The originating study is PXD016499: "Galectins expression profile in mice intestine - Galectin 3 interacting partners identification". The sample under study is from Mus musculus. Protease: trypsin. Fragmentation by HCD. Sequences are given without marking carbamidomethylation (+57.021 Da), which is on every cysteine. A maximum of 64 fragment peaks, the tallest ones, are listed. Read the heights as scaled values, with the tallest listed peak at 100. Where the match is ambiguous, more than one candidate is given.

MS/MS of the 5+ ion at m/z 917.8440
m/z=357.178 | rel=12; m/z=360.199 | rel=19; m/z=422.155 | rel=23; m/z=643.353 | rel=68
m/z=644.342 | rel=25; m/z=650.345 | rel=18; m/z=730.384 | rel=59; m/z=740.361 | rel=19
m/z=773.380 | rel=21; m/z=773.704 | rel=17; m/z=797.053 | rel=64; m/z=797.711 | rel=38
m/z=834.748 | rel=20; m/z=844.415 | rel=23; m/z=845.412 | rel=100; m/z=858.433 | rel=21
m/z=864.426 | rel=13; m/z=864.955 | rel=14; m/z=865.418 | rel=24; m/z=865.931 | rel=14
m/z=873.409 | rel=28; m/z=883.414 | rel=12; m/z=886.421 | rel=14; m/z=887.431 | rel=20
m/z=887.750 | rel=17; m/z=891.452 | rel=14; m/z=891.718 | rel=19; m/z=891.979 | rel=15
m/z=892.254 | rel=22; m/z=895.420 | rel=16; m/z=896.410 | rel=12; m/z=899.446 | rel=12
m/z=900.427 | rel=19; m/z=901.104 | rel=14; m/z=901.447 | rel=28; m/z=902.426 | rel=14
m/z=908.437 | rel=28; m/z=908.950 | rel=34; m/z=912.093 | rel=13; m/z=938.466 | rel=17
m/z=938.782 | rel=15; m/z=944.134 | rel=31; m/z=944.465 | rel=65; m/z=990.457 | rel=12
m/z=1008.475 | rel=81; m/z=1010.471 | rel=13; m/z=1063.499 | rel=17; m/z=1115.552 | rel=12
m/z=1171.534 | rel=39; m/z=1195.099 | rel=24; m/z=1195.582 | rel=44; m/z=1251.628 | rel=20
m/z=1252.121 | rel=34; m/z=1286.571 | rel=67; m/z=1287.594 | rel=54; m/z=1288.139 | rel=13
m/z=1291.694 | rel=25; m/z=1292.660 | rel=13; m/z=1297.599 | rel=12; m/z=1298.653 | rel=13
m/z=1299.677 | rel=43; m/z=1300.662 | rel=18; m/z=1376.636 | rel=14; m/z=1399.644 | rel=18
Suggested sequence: unassigned